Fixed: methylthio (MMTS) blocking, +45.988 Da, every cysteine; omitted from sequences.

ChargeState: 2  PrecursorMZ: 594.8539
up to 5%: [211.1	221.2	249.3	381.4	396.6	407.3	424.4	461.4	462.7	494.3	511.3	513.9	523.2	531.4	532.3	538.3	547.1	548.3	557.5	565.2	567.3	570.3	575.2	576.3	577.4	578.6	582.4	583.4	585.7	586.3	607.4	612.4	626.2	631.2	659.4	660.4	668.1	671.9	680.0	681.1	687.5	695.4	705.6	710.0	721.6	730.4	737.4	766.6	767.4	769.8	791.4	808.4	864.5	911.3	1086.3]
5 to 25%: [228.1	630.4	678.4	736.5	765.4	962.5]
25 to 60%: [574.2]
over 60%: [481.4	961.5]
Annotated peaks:
211.1 → b2-NH3
228.1 → b2
481.4 → y9++
494.3 → y4
511.3 → b5
538.3 → y10++
607.4 → y5
695.4 → b7
765.4 → y7
791.4 → b8-NH3
808.4 → b8
864.5 → y8
961.5 → y9
962.5 → y9 M+1
Proposed peptides:
  LNPVSALLYAK, probability 0.99
PTMs: none
Precursor error: +1.5 ppm
Matched intensity: 64%
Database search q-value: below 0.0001
Source protein: STI1 domain-containing protein (BEMITA_LOCUS6957, A0A9P0ABE8)
Location: 140-150
Measured neutral mass: 1187.693 Da

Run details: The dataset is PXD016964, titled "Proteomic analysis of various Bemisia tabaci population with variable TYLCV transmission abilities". Sample origin: Bemisia tabaci. Proteins were proteolysed with trypsin. For these measurements the instrument was LTQ Orbitrap Velos. Fragment tolerance: 0.5 m/z.